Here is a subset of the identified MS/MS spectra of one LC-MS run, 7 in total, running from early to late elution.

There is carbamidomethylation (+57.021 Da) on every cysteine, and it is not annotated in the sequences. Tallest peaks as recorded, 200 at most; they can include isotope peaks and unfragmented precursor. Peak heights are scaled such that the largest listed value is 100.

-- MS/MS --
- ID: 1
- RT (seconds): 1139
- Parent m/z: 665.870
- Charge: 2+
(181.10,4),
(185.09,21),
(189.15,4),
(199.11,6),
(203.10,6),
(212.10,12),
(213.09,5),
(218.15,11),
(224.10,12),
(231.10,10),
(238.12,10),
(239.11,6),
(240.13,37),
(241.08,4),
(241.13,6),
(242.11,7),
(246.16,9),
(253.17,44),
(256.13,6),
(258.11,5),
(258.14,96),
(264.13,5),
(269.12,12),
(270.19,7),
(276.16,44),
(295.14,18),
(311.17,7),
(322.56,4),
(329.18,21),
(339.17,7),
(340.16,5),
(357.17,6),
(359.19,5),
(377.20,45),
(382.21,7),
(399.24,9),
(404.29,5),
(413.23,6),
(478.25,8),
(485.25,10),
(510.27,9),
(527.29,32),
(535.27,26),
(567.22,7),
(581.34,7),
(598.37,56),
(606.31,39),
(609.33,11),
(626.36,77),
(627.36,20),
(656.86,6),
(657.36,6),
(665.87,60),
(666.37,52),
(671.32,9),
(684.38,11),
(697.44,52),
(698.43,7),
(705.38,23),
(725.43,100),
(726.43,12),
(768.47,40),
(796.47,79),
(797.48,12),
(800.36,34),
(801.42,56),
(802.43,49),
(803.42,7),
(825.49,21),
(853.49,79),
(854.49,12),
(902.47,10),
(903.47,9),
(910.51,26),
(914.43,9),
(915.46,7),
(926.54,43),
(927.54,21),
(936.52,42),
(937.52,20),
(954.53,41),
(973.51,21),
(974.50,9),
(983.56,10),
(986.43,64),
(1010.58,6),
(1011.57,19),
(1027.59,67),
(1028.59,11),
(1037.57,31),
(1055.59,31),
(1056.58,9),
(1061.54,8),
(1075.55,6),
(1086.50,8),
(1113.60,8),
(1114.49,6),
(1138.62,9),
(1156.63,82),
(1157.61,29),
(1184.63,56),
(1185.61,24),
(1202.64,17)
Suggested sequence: LREQVVAGTTEK
Reliability: 99%
Fragment matches: y2 +EK at 276.16, y3 +T at 377.20, y4 +T at 478.25, y5 +G at 535.27, y6 +A at 606.31, y7 +V at 705.38, y10 +EQV at 1061.54, y11++ +R at 609.33, b2 +LR at 270.19, b3 +E at 399.24, b4 +Q at 527.29, b5 +V at 626.36, b6 +V at 725.43, b7 +A at 796.47, b8 +G at 853.49, b9 +T at 954.53, b10 +T at 1055.59, b11 +E at 1184.63, y2-H2O at 258.14, y3-H2O at 359.19, y6-NH3++ at 295.14, y9-NH3 at 915.46, b2-NH3 at 253.17, b3-NH3 at 382.21, b4-NH3 at 510.27, b9-H2O at 936.52, b10-H2O at 1037.57, a5 at 598.37, a6 at 697.44, a7 at 768.47, a8 at 825.49, a9 at 926.54, a10 at 1027.59, a11 at 1156.63, parent-H2O++ at 656.86, parent++ at 665.87, int(TT-H2O) at 185.09, int(TT) at 203.10, int(TE-H2O) at 213.09, int(TE) at 231.10, int(EQ) at 258.11, int(VAGT) at 329.18, int(EQV-H2O) at 339.17, int(EQV) at 357.17, b5 M+1 at 627.36, parent-H2O++ M+1 at 657.36, parent++ M+1 at 666.37, b6 M+1 at 726.43, b7 M+1 at 797.48, b8 M+1 at 854.49, a9 M+1 at 927.54, b9-H2O M+1 at 937.52, a10 M+1 at 1028.59

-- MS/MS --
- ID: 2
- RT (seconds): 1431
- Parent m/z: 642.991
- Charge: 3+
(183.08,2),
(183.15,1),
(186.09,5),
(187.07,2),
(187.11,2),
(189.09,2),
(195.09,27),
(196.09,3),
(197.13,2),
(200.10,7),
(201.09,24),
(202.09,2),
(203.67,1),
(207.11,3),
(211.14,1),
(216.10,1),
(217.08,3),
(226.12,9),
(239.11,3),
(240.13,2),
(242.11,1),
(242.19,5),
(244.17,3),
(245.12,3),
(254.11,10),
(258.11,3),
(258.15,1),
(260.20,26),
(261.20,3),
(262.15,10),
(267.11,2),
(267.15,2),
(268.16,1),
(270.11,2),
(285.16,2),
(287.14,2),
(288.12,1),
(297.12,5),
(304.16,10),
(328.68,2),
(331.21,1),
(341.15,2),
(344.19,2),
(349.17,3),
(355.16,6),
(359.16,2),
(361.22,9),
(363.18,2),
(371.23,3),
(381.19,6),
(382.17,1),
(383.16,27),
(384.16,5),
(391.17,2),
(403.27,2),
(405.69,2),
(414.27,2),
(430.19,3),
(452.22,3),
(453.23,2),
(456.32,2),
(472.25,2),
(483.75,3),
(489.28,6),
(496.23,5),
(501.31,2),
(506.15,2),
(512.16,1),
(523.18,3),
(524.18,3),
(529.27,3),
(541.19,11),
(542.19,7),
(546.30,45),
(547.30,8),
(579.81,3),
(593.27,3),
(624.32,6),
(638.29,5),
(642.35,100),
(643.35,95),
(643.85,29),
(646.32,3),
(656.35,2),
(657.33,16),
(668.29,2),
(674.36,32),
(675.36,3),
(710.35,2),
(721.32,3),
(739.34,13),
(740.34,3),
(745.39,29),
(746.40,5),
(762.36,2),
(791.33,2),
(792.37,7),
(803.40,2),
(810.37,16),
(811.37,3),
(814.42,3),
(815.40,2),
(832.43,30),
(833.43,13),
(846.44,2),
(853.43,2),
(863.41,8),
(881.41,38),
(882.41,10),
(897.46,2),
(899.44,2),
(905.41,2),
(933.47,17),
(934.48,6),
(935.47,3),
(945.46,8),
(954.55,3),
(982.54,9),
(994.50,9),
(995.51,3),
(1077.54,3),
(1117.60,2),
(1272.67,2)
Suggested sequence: AADTAAHTAALTSAQGQVSR
Reliability: 99%
Fragment matches: y2 +SR at 262.15, y3 +V at 361.22, y4 +Q at 489.28, y5 +G at 546.30, y6 +Q at 674.36, y7 +A at 745.39, y8 +S at 832.43, y9 +T at 933.47, y11 +AL at 1117.60, b3 +AAD at 258.11, b4 +T at 359.16, b5 +A at 430.19, b7 +AH at 638.29, b8 +T at 739.34, b9 +A at 810.37, b9++ at 405.69, b10 +A at 881.41, b11 +L at 994.50, y2-NH3 at 245.12, y3-NH3 at 344.19, y4-NH3 at 472.25, y5-NH3 at 529.27, y6-H2O at 656.35, y6-NH3 at 657.33, y6-H2O++ at 328.68, y8-H2O at 814.42, y8-NH3 at 815.40, y13-NH3 at 1272.67, b4-H2O at 341.15, b8-H2O at 721.32, b9-H2O at 792.37, b10-H2O at 863.41, b12-H2O at 1077.54, int(QG) at 186.09, int(AD) at 187.07, int(VS) at 187.11, int(TS) at 189.09, int(AQ) at 200.10, int(DT) at 217.08, int(HT) at 239.11, int(ADT-H2O) at 270.11, int(SAQ) at 287.14, int(ADT) at 288.12, int(TAAH) at 381.19, y5 M+1 at 547.30, y6 M+1 at 675.36, b8 M+1 at 740.34, y7 M+1 at 746.40, b9 M+1 at 811.37, y8 M+1 at 833.43, b10 M+1 at 882.41, y9 M+1 at 934.48, b11 M+1 at 995.51

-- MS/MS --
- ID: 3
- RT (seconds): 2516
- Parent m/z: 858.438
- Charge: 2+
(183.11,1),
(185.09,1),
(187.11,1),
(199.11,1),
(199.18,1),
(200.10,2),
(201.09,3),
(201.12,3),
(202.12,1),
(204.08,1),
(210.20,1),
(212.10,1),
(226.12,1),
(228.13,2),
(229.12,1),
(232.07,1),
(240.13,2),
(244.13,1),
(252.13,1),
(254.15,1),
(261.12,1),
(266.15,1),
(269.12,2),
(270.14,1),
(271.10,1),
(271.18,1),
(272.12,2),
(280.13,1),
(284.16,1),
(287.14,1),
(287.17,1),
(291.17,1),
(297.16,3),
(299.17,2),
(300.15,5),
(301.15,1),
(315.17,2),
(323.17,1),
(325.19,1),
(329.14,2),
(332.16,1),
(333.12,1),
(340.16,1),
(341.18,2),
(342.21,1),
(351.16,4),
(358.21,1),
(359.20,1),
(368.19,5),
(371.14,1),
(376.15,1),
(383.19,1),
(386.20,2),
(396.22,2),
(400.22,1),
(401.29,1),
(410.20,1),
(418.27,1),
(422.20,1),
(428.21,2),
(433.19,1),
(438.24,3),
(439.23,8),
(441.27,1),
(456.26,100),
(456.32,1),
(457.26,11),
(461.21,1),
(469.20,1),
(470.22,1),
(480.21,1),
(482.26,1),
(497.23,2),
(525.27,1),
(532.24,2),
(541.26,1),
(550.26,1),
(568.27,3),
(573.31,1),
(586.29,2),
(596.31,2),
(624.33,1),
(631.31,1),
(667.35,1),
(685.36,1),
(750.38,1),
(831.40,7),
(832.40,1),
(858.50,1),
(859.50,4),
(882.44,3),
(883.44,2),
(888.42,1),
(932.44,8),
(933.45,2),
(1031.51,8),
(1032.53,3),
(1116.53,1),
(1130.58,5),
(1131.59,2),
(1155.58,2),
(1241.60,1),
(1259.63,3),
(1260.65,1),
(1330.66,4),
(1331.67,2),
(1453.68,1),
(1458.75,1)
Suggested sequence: ASVGAAEVVTPYDPPSR
Reliability: 99%
Fragment matches: y3 +PSR at 359.20, y4 +P at 456.26, y7 +PYD at 831.40, y8 +T at 932.44, y9 +V at 1031.51, y10 +V at 1130.58, y11 +E at 1259.63, y12 +A at 1330.66, y14 +GA at 1458.75, b4 at 315.17, b5 +A at 386.20, b7 +AE at 586.29, b8 +V at 685.36, y4-H2O at 438.24, y11-H2O at 1241.60, b3-H2O at 240.13, b4-H2O at 297.16, b5-H2O at 368.19, b6-H2O at 439.23, b7-H2O at 568.27, b8-H2O at 667.35, a4 at 287.17, a5 at 358.21, int(VT-H2O) at 183.11, int(PS) at 185.09, int(SV) at 187.11, int(TP) at 199.11, int(GAA) at 200.10, int(AE) at 201.09, int(VT) at 201.12, int(SVG-H2O) at 226.12, int(VGA) at 228.13, int(EV) at 229.12, int(SVG) at 244.13, int(PY) at 261.12, int(AAE) at 272.12, int(VGAA) at 299.17, int(AEV) at 300.15, int(GAAE) at 329.14, int(PYD) at 376.15, y4 M+1 at 457.26, y7 M+1 at 832.40, y8 M+1 at 933.45, y10 M+1 at 1131.59

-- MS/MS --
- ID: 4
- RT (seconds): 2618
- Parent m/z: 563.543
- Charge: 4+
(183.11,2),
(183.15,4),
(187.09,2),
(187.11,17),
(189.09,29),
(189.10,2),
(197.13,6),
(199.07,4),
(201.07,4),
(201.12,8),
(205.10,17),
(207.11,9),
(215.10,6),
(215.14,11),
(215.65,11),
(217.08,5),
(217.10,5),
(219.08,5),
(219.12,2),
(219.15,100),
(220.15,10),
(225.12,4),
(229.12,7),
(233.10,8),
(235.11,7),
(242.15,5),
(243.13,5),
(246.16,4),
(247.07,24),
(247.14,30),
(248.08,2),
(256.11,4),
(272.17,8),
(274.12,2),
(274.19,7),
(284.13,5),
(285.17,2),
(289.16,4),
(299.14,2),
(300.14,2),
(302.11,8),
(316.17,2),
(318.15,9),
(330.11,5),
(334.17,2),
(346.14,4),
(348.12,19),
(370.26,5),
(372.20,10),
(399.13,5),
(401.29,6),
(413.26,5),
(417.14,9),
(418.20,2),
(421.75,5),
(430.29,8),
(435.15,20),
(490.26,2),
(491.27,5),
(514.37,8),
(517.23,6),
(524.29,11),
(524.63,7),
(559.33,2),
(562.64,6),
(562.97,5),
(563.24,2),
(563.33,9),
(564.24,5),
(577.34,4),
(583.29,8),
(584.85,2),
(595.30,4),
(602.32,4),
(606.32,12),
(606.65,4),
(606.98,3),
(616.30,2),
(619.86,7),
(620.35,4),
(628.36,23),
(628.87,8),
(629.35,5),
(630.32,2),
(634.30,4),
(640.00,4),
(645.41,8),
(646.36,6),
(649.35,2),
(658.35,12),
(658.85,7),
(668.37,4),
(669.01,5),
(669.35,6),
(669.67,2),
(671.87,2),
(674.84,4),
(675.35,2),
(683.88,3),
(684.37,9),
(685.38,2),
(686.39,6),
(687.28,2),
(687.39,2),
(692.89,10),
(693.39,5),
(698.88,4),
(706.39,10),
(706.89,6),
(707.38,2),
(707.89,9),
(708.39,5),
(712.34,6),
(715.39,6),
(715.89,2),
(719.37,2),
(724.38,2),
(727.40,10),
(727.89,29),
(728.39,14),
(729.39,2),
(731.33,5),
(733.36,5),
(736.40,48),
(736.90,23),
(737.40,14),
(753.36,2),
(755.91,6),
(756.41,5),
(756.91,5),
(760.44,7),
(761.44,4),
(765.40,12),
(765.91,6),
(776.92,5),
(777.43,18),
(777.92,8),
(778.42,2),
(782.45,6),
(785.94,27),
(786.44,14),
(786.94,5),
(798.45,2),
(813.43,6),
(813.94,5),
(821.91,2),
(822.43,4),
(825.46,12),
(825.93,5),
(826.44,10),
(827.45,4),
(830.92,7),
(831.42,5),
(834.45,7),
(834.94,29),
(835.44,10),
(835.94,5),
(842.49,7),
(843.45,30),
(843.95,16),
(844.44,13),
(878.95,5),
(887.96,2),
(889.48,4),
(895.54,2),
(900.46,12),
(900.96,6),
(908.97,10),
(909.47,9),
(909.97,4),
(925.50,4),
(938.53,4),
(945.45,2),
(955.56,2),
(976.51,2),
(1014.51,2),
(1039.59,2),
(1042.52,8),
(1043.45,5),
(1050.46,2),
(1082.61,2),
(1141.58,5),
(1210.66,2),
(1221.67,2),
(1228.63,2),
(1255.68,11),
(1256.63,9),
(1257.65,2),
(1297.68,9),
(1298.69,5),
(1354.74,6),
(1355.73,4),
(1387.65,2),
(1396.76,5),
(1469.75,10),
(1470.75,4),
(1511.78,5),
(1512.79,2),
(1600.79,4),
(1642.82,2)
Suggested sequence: VFSTMDVSESGRLPVSEVRR
Reliability: 99%
Fragment matches: y3 +VRR at 430.29, y3++ at 215.65, y4 +E at 559.33, y5 +S at 646.36, y7 +PV at 842.49, y7++ at 421.75, y10++ +GRL at 584.85, y11++ +S at 628.36, y12++ +E at 692.89, y13++ +S at 736.40, y13+++ at 491.27, y14++ +V at 785.94, y14+++ at 524.29, y15++ +D at 843.45, y16++ +M at 908.97, y16+++ at 606.32, y17+++ +T at 640.00, y18+++ +S at 669.01, b2 +VF at 247.14, b3 +S at 334.17, y3-NH3 at 413.26, y7-NH3 at 825.46, y12-H2O++ at 683.88, y12-NH3++ at 684.37, y13-H2O++ at 727.40, y13-NH3++ at 727.89, y14-H2O++ at 776.92, y14-NH3++ at 777.43, y15-H2O++ at 834.45, y15-NH3++ at 834.94, y16-NH3++ at 900.46, b3-H2O at 316.17, a2 at 219.15, int(VS) at 187.11, int(ST) at 189.09, int(PV) at 197.13, int(SE-H2O) at 199.07, int(EV-CO) at 201.12, int(TM-CO) at 205.10, int(FS-CO) at 207.11, int(DV) at 215.10, int(SE) at 217.08, int(FS-H2O) at 217.10, int(MD-CO) at 219.08, int(EV) at 229.12, int(TM) at 233.10, int(FS) at 235.11, int(MD) at 247.07, int(TMD-H2O) at 330.11, int(MDV) at 346.14, int(TMD) at 348.12, int(STMD) at 435.15, int(PVSEVR) at 668.37, a2 M+1 at 220.15, int(MD) M+1 at 248.08, y14+++ M+1 at 524.63, y16+++ M+1 at 606.65, y16+++ M+2 at 606.98, y11++ M+1 at 628.87, y18+++ M+1 at 669.35, y12++ M+1 at 693.39, y13-NH3++ M+1 at 728.39, y13++ M+1 at 736.90, y13++ M+2 at 737.40, y14-NH3++ M+1 at 777.92, y14-NH3++ M+2 at 778.42, y14++ M+1 at 786.44, y14++ M+2 at 786.94, y15-NH3++ M+1 at 835.44, y15-NH3++ M+2 at 835.94, y15++ M+1 at 843.95, y15++ M+2 at 844.44, y16-NH3++ M+1 at 900.96, y16++ M+1 at 909.47, y16++ M+2 at 909.97

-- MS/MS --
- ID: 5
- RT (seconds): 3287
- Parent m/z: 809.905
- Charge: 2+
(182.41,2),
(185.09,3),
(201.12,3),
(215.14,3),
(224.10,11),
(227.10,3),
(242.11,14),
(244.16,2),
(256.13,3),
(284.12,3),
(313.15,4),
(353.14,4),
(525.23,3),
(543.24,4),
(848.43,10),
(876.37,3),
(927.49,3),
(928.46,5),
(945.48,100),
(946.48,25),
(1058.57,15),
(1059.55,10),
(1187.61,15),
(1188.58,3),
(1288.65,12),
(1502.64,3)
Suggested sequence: GTTATELPGSTWLER
Reliability: 90%
Fragment matches: y7 at 848.43, y8 +P at 945.48, y9 +L at 1058.57, y10 +E at 1187.61, y11 +T at 1288.65, y8-NH3 at 928.46, b3-H2O at 242.11, b4-H2O at 313.15, b6-H2O at 543.24, y8 M+1 at 946.48

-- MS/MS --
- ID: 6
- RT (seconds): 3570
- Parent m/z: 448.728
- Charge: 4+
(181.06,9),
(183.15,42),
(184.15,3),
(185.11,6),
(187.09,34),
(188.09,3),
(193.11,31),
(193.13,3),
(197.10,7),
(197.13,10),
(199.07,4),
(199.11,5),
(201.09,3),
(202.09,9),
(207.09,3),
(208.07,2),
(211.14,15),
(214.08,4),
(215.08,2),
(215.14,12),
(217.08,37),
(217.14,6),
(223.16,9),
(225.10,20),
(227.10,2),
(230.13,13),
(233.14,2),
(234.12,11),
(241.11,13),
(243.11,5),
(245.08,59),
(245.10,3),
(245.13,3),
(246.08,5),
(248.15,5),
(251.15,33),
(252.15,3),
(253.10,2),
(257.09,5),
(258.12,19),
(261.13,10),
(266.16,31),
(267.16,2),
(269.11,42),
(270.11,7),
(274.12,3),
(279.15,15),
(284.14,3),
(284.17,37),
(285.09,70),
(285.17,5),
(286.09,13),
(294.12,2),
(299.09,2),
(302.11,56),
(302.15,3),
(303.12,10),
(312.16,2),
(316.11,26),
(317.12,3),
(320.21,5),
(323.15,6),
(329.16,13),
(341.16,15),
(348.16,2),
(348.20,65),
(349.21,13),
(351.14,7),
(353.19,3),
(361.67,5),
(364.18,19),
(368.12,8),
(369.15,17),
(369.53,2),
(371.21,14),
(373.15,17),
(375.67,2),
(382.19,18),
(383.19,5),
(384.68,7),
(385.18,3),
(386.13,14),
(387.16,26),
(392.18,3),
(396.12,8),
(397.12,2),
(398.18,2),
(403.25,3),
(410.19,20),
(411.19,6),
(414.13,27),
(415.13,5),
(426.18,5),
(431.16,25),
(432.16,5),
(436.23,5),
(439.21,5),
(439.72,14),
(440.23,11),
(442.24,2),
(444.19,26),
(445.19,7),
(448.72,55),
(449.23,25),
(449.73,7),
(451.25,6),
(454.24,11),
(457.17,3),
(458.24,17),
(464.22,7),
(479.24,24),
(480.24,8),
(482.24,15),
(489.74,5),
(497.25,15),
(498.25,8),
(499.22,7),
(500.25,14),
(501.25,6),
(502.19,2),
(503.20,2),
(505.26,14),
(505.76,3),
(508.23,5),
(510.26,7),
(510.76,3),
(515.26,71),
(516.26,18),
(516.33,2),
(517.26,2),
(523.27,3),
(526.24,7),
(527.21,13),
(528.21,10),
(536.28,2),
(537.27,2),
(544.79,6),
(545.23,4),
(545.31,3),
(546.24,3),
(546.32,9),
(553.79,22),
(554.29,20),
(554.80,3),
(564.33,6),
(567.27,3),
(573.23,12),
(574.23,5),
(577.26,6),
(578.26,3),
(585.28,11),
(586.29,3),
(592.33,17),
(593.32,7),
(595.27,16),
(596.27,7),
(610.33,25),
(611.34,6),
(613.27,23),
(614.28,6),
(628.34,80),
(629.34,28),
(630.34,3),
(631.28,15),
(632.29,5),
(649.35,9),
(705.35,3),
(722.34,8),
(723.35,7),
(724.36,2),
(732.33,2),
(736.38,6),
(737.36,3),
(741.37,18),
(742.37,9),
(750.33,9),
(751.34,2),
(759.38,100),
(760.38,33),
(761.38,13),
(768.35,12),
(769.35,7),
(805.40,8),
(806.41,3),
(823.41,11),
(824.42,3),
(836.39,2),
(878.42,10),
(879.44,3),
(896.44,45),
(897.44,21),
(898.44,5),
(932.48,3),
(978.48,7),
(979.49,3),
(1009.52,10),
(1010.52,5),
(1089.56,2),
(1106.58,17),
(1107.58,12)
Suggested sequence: AAWDEIPLHMLGSSHK
Reliability: 99%
Fragment matches: y2 +HK at 284.17, y3 +S at 371.21, y4 +S at 458.24, y5 +G at 515.26, y6 +L at 628.34, y7 +M at 759.38, y9 +LH at 1009.52, y9++ at 505.26, y10 +P at 1106.58, y10++ at 553.79, y10+++ at 369.53, y11++ +I at 610.33, b3 +AAW at 329.16, b4 +D at 444.19, b5 +E at 573.23, y2-H2O at 266.16, y3-H2O at 353.19, y4-H2O at 440.23, y5-H2O at 497.25, y7-H2O at 741.37, y8-H2O++ at 439.72, y10-H2O++ at 544.79, b4-H2O at 426.18, parent++++ at 448.72, parent++ at 896.44, int(PLH) at 348.20, int(GSSH) at 369.15, int(AWD) at 373.15, int(LHM) at 382.19, int(WDE) at 431.16, int(HMLG) at 439.21, int(PLHM) at 479.24, int(AWDE) at 502.19, int(PLHML) at 592.33, int(PLHMLG) at 649.35, y2-H2O M+1 at 267.16, y2 M+1 at 285.17, int(PLH) M+1 at 349.21, int(LHM) M+1 at 383.19, int(WDE) M+1 at 432.16, b4 M+1 at 445.19, int(PLHM) M+1 at 480.24, y5-H2O M+1 at 498.25, y9++ M+1 at 505.76, y5 M+1 at 516.26, y5 M+2 at 517.26, y10++ M+1 at 554.29, y10++ M+2 at 554.80, b5 M+1 at 574.23, int(PLHML) M+1 at 593.32, y6 M+1 at 629.34, y6 M+2 at 630.34, y7-H2O M+1 at 742.37, y7 M+1 at 760.38, y7 M+2 at 761.38, y9 M+1 at 1010.52, y10 M+1 at 1107.58

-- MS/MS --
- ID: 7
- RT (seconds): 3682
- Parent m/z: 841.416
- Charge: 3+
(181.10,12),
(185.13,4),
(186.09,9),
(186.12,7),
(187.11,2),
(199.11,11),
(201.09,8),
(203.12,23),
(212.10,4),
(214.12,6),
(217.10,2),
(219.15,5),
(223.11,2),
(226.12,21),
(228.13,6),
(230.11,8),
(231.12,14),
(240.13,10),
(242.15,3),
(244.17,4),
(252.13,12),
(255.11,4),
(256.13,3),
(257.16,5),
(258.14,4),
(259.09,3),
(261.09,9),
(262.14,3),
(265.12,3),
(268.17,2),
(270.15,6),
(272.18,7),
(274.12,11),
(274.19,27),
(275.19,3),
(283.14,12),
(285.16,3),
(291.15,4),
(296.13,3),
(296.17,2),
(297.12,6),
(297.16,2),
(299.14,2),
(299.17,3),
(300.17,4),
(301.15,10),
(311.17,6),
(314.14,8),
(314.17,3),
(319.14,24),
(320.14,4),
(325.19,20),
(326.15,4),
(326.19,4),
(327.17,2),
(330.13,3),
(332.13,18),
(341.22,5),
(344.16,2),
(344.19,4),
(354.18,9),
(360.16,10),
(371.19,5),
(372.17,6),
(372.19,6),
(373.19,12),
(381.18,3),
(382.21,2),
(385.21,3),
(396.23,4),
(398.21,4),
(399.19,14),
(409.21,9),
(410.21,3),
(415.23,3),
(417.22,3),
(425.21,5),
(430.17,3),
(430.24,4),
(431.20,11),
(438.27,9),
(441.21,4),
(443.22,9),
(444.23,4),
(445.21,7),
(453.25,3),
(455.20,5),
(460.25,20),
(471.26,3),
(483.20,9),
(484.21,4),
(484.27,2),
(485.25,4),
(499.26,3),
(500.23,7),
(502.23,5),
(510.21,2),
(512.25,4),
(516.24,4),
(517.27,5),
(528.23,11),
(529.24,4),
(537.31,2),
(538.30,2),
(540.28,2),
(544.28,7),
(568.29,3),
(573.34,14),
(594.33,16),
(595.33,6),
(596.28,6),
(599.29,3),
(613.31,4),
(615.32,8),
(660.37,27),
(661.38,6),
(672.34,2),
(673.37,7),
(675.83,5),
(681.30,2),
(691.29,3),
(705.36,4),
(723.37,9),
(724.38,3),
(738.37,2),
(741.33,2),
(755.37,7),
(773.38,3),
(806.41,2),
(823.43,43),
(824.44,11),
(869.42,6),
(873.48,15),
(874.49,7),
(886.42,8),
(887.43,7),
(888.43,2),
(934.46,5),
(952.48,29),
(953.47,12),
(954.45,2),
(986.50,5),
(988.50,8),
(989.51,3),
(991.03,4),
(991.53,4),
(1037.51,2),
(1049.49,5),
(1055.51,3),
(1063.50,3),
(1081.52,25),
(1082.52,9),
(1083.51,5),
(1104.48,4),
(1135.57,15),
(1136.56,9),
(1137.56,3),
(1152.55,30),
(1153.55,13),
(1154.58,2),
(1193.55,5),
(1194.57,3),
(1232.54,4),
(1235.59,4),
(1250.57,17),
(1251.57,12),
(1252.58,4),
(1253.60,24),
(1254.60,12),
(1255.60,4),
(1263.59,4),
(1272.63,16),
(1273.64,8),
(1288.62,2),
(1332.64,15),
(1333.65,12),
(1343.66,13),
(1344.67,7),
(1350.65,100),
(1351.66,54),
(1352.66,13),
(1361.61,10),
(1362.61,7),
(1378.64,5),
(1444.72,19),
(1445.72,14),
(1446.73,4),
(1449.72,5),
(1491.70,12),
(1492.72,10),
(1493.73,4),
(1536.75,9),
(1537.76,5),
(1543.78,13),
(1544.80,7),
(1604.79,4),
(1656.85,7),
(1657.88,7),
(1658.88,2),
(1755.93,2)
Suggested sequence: VMEALAGTNVSVPTAEEYSLGEVR
Reliability: 90%
Fragment matches: y2 +VR at 274.19, y4 +GE at 460.25, y5 +L at 573.34, y6 +S at 660.37, y7 +Y at 823.43, y8 +E at 952.48, y9 +E at 1081.52, y10 +A at 1152.55, y11 +T at 1253.60, y12 +P at 1350.65, y12++ at 675.83, y13 +V at 1449.72, y14 +S at 1536.75, b2 +VM at 231.12, b3 +E at 360.16, b4 +A at 431.20, b5 +L at 544.28, b6 +A at 615.32, b7 +G at 672.34, b8 +T at 773.38, b10 +NV at 986.50, y2-NH3 at 257.16, y4-NH3 at 443.22, y7-NH3 at 806.41, y8-H2O at 934.46, y9-H2O at 1063.50, y11-H2O at 1235.59, y12-H2O at 1332.64, b8-H2O at 755.37, b9-H2O at 869.42, b11-H2O at 1055.51, b12-H2O at 1154.58, a2 at 203.12, int(PT-H2O) at 181.10, int(AL) at 185.13, int(NV-CO) at 186.12, int(VS) at 187.11, int(PT) at 199.11, int(EA) at 201.09, int(AGT-H2O) at 212.10, int(NV) at 214.12, int(AGT) at 230.11, int(SLG-H2O) at 240.13, int(LAG) at 242.15, int(PTA-H2O) at 252.13, int(SLG) at 258.14, int(EE) at 259.09, int(ME) at 261.09, int(PTA) at 270.15, int(NVS-H2O) at 283.14, int(NVS) at 301.15, int(EAL) at 314.17, int(AEE) at 330.13, int(MEA) at 332.13, int(AGTN) at 344.16, int(EALA) at 385.21, int(PTAE) at 399.19, int(MEAL) at 445.21, int(PTAEE) at 528.23, int(PTAEEY) at 691.29, y2 M+1 at 275.19, y4-NH3 M+1 at 444.23, y6 M+1 at 661.38, y7 M+1 at 824.44, y8 M+1 at 953.47, y9 M+1 at 1082.52, y9 M+2 at 1083.51, y10 M+1 at 1153.55, y11 M+1 at 1254.60, y11 M+2 at 1255.60, y12-H2O M+1 at 1333.65, y12 M+1 at 1351.66, y12 M+2 at 1352.66, y14 M+1 at 1537.76

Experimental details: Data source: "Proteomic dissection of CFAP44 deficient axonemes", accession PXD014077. The analysed material came from Leishmania mexicana MHOM/GT/2001/U1103. The study asks how loss of the axonemal protein CFAP44 changes the protein composition of the Leishmania mexicana flagellar axoneme. Flagellar skeletons were purified from CFAP44 knockout promastigotes and the parental Cas9 T7 line and compared by label-free quantitative proteomics. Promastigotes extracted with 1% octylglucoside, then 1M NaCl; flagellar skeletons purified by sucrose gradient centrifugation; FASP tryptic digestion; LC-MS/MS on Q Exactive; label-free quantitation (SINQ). Sample details: strain: MHOM/GT/2001/U1103 Cas9 T7; material: flagellar skeletons (axonemes) of promastigotes; genotype: parental (Cas9 T7); extract: detergent- and salt-insoluble flagellar skeleton fraction. Enzymatic digestion was performed using trypsin. Instrument: Q Exactive, HCD.